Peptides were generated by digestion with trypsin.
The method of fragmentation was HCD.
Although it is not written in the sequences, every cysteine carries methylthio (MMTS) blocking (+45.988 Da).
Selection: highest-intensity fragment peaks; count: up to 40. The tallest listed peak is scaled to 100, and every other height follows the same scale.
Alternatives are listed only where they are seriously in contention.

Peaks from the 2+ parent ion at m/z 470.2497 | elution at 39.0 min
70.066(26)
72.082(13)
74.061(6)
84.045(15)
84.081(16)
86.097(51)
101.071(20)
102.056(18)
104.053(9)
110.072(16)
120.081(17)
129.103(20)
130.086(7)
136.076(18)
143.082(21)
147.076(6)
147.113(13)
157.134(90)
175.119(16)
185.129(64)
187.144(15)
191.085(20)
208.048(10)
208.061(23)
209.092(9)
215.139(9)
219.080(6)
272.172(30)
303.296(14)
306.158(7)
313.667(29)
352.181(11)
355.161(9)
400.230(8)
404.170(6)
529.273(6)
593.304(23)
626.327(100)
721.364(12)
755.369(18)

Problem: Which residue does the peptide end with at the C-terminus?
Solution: That is arginine (R).

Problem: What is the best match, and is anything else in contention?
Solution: ALEPEQPR
Est. probability: 99%
Lower-ranked matches: none

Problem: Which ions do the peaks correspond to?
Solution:
mz,ion
70.07,immonium P
84.05,immonium E-H2O
86.10,immonium L/I
101.07,immonium Q
102.06,immonium E
157.13,a2
175.12,y1
185.13,b2
272.17,y2
313.67,y5++
355.16,int PEQ
400.23,y3
529.27,y4
626.33,y5
755.37,y6

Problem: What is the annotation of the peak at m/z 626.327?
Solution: It is y5 at m/z 626.327: the last 5 residues (PEQPR), charge 1+.

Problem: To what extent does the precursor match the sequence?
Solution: Computed m/z 470.2483, giving +2.9 ppm error.